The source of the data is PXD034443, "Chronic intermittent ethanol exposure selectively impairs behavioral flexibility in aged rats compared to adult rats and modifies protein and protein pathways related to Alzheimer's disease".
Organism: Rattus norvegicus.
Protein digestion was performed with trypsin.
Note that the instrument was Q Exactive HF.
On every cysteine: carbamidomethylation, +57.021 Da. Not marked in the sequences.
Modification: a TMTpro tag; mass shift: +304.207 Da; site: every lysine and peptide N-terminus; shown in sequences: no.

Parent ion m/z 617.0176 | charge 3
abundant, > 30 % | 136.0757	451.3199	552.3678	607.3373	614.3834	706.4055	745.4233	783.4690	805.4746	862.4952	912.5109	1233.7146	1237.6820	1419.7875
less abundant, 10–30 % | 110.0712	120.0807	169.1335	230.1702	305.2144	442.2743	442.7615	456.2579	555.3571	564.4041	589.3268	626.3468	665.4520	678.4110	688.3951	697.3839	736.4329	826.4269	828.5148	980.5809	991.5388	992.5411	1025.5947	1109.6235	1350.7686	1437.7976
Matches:
1. GTGSVVGELMYK	99%
Chemical formula: C70[13C]14H139N15[15N]4O24S
Matched intensity: 43%
Backbone bonds with an ion: 8 of 11
Source protein: Electrogenic aspartate/glutamate antiporter SLC25A12, mitochondrial (Slc25a12, F1LX07)
Organism: Rattus norvegicus
Measured neutral mass: 1848.031 Da
Residues the ladder does not order: G1-S4
What each peak is:
136.0757  imm(Y)
305.2144  tag ion
451.3199  y1
589.3268  b4-18
607.3373  b4
614.3834  y2
678.4110  a5
688.3951  b5-18
706.4055  b5
745.4233  y3
805.4746  b6
862.4952  b7
991.5388  b8